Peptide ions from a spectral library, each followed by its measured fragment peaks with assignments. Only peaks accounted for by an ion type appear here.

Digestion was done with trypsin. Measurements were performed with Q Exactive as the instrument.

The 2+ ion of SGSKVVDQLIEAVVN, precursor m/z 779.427
914.495 ... 1000 (b9)
133.061 ... 673 (y1)
801.410 ... 571 (b8)
232.130 ... 436 (y2)
457.749 ... 304 (b9^2)
558.328 ... 231 (b6)
300.154 ... 221 (int. EAV)
357.177 ... 194 (int. DQL)
314.171 ... 167 (y3-17)
215.102 ... 165 (y2-17)
401.211 ... 155 (b8^2)
459.257 ... 149 (b5)
514.294 ... 148 (b10^2)
673.353 ... 121 (b7)
441.246 ... 110 (b5-18)
897.471 ... 103 (b9-17)
Chance of being right: 99%

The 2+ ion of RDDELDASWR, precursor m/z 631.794
519.267 ... 1000 (y4)
175.119 ... 802 (y1)
159.091 ... 798 (imm(W))
744.306 ... 649 (b6)
387.161 ... 453 (b3)
623.276 ... 365 (parent-17^2)
727.284 ... 253 (b6-17)
876.416 ... 253 (y7)
344.172 ... 205 (y2-17)
902.383 ... 199 (b8)
272.134 ... 191 (b2)
158.092 ... 189 (y1-17)
516.204 ... 159 (b4)
370.134 ... 138 (b3-17)
1106.474 ... 130 (y9)
159.076 ... 127 (int. AS)
815.347 ... 126 (b7)
991.446 ... 119 (y8)
884.372 ... 119 (b8-18)
629.294 ... 108 (b5)
747.383 ... 107 (y6)
157.108 ... 106 (y1-18)
874.388 ... 85 (a8)
255.108 ... 83 (b2-17)
Chance of being right: 99%